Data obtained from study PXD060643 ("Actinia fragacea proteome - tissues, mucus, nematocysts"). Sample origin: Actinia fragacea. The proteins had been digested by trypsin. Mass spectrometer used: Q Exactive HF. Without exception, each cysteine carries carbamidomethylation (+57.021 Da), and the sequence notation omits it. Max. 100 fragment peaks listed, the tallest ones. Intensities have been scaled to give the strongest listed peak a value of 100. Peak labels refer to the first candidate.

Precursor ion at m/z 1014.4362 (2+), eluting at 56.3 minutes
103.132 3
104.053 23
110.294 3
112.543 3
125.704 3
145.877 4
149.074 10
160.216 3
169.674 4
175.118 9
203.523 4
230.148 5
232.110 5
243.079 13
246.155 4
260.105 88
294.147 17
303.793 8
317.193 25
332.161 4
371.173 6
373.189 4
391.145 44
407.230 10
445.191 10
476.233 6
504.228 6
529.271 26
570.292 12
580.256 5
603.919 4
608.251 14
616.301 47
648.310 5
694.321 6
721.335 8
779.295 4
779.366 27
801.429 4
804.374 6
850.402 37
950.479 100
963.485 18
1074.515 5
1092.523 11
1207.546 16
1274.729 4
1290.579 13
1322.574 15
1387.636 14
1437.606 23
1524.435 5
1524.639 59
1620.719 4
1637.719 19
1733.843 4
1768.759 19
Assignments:
175.12,y1
246.16,y2
317.19,y3
529.27,y5
616.30,y6
779.37,y7
850.40,y8
963.49,y9
1092.52,y10
1207.55,y11
1322.57,y12
1437.61,y13
1524.64,y14
1637.72,y15
1768.76,y16
260.11,b2
391.15,b3
504.23,b4
1074.52,y10-H2O
243.08,b2-NH3
232.11,a2
476.23,a4
332.16,int MLS
373.19,int QML
104.05,immonium M
Sequence: MQMLSDDDELAYSPDAAR
Chance of being right: 99%
Chemical formula: C83H130N22O33S2 | Theoretical neutral mass: 2026.8612 Da | Precursor mass error: -1.7 ppm | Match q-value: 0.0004